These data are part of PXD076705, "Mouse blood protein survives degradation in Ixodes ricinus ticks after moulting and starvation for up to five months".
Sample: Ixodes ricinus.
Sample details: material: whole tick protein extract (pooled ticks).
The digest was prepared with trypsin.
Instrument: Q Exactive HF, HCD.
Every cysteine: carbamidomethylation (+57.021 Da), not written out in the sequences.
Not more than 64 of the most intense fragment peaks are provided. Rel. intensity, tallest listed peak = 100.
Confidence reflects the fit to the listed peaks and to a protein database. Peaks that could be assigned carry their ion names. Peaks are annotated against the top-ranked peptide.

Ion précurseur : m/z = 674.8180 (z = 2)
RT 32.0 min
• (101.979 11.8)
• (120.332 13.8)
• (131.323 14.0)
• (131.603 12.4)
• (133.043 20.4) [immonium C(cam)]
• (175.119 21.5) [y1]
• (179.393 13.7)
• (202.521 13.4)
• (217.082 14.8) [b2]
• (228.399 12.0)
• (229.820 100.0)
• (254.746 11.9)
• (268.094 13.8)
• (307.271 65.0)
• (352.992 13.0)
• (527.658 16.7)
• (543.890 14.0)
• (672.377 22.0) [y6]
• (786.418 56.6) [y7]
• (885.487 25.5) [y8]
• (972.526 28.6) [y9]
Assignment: DTCSVNANALQR (very strong, 99%)
Modifications: only the fixed ones
Elemental formula: C52H89N19O21S
Precursor mass error: +1.0 ppm
Matched intensity: 37%
Cleavages seen: 6 of 11
Source protein: Putative tick cistatins 1 (V5IGM5)
Residues: 100-111
Neutral mass: 1347.621 Da